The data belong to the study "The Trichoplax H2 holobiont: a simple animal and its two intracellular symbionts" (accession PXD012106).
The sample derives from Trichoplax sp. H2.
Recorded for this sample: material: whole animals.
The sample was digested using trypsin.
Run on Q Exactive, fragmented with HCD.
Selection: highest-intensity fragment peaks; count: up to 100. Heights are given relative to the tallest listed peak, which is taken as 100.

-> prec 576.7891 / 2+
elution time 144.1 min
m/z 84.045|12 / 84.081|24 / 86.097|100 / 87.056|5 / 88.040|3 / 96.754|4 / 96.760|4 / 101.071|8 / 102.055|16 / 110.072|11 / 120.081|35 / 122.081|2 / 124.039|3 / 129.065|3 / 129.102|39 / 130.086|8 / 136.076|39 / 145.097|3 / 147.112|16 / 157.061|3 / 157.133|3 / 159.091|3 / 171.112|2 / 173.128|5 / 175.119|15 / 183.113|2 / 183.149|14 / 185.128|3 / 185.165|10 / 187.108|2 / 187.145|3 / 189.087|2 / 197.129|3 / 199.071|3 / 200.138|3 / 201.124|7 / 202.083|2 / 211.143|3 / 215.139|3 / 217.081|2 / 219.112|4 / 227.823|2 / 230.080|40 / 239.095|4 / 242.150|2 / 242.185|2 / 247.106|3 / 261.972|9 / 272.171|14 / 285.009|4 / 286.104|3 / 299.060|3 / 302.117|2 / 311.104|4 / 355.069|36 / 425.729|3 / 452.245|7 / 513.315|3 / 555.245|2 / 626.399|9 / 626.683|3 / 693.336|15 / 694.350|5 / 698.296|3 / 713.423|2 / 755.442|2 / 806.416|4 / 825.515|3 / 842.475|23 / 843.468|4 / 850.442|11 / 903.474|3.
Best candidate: YM(ox)SELQLPR
Certainty: 0.99
Formula: C50H81N13O16S | Monoisotopic mass: 1151.5645 Da | Backbone bonds with an ion: 6 of 8
Peak labels:
E-H2O immonium: 84.045
L/I immonium: 86.097
Q immonium: 101.071
E immonium: 102.055
Y immonium: 136.076
y1: 175.119
b2-CH4SO: 247.106
y2: 272.171
b2: 311.104
y4: 513.315
y5: 626.399
y6: 755.442
y7: 842.475